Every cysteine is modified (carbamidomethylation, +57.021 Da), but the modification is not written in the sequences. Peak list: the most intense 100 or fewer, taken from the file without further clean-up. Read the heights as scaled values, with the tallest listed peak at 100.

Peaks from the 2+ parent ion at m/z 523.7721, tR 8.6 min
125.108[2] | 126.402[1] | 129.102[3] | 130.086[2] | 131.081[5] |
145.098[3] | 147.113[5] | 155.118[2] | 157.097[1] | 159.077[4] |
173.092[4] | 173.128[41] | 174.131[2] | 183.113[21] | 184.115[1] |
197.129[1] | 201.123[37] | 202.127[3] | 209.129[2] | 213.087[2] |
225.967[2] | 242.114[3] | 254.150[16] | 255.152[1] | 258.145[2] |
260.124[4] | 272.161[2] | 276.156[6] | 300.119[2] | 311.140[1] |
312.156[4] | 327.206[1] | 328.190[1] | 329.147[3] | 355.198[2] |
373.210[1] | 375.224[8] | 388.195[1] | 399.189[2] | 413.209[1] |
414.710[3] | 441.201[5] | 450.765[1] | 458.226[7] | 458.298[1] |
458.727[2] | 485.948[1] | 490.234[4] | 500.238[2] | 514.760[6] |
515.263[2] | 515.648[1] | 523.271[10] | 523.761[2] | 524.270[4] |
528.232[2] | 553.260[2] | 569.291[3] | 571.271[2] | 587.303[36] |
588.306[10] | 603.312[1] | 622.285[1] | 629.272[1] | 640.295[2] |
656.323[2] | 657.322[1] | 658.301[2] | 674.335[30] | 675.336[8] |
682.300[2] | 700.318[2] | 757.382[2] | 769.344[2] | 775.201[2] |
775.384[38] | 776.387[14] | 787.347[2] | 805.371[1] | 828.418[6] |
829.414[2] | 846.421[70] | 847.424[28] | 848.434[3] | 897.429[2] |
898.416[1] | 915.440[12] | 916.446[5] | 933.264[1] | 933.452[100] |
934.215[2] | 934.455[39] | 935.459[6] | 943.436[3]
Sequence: ISATSPDVEK - confident, 99%
Theoretical neutral mass: 1045.5292 Da | Precursor mass error: +0.5 ppm | Intensity explained: 87% | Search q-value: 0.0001 | Observed mass: 1045.530 Da | Stretches of unproven order: P6-D7
Annotation:
ion	m/z
y(1)-H2O	129.10
y(1)-NH3	130.09
internal SA-CO	131.08
internal AT-CO	145.10
y(1)	147.11
internal SA	159.08
internal AT	173.09
a(2)	173.13
a(2) isotope	174.13
b(2)-H2O	183.11
b(2)-H2O isotope	184.12
b(2)	201.12
b(2) isotope	202.13
internal PD	213.09
internal SAT-H2O	242.11
b(3)-H2O	254.15
b(3)-H2O isotope	255.15
y(2)-H2O	258.15
internal SAT	260.12
b(3)	272.16
y(2)	276.16
internal SPD	300.12
internal PDV	312.16
b(4)-H2O	355.20
b(4)	373.21
y(3)	375.22
y(7)++	388.20
internal SPDV	399.19
y(8)-H2O++	414.71
internal PDVE	441.20
y(9)-H2O++	458.23
y(9)-H2O++ isotope	458.73
y(5)-H2O	569.29
y(5)	587.30
y(5) isotope	588.31
y(6)-H2O	656.32
y(6)-H2O isotope	657.32
y(6)	674.34
y(6) isotope	675.34
y(7)	775.38
y(7) isotope	776.39
y(8)	846.42
y(8) isotope	847.42
y(8) 2nd isotope	848.43
y(9)-H2O	915.44
y(9)-H2O isotope	916.45
y(9)	933.45
y(9) isotope	934.46
y(9) 2nd isotope	935.46

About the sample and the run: The sample was prepared from Scophthalmus maximus. Experimental condition: material: liver lipid droplets; time: 48 hours post-injection; treatment: PBS injection (control). Enzyme used for proteolysis: trypsin. Instrument: Q Exactive HF (fragmentation by HCD).